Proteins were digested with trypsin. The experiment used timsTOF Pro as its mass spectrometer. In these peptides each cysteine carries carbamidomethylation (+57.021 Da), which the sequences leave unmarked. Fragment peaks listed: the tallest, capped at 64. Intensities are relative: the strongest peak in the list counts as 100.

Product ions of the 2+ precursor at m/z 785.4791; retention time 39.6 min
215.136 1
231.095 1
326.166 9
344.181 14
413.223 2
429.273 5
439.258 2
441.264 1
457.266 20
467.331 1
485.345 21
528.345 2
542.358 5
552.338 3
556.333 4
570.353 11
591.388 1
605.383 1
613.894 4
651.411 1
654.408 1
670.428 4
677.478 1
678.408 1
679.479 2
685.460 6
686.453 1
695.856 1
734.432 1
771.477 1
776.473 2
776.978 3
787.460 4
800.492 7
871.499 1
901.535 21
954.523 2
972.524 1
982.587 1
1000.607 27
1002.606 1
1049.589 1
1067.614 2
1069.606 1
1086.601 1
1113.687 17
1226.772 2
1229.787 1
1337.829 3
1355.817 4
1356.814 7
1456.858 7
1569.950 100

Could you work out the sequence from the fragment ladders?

The precursor ion at m/z 785.4791 carries charge 2+, so its neutral mass is 1568.944 Da.

Starting from water plus a proton (19.018), the y series reads from the C-terminus:
y ion 485.345: +466.327 = a gap that this step does not resolve
y ion 685.460: +200.115 = a gap consistent with L/I + S, or T + V
y ion 800.492: +115.032 = D
y ion 901.535: +101.043 = T
y ion 1000.607: +99.072 = V
y ion 1113.687: +113.080 = L/I
y ion 1226.772: +113.085 = L/I
y ion 1355.817: +129.045 = E
y ion 1456.858: +101.041 = T
Step from the final y ion to the whole peptide (MH+): 113.09 = L/I

In the b series, reading runs from the N-terminus and begins at a proton (1.007):
b2 215.136: +214.129 = a gap consistent with L/I + T
b3 344.181: +129.045 = E
b4 457.266: +113.085 = L/I
b5 570.353: +113.087 = L/I
b ion 972.524: +402.171 = a gap that this step does not resolve

From b 972.524, y 685.460 and the neutral mass: 87.03 = S
From b 972.524, y 485.345 and the neutral mass: 113.09 = L/I

Putting the steps together: LTELLVTDSL[gap 466.327]. This is not a full sequence. Each L may be isoleucine.

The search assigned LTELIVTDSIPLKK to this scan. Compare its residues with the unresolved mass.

PLKK weighs 466.327, for the gap of 466.327.
Calculated mass 1568.939 Da; observed 1568.944 Da.

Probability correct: 99%
Explained peaks: 485.345 [y4], 685.460 [y6 +SI], 800.492 [y7 +D], 901.535 [y8 +T], 1000.607 [y9 +V], 1113.687 [y10 +I], 1226.772 [y11 +L], 613.894 [y11++], 1355.817 [y12 +E], 678.408 [y12++], 1456.858 [y13 +T], 215.136 [b2 +LT], 344.181 [b3 +E], 457.266 [b4 +L], 570.353 [b5 +I], 972.524 [b9], 467.331 [y4-H2O], 982.587 [y9-H2O], 605.383 [y11-NH3++], 326.166 [b3-H2O], 439.258 [b4-H2O], 552.338 [b5-H2O], 651.411 [b6-H2O], 954.523 [b9-H2O], 429.273 [a4], 542.358 [a5], 776.473 [precursor-H2O++], 1569.950 [precursor], 1356.814 [y12 isotope]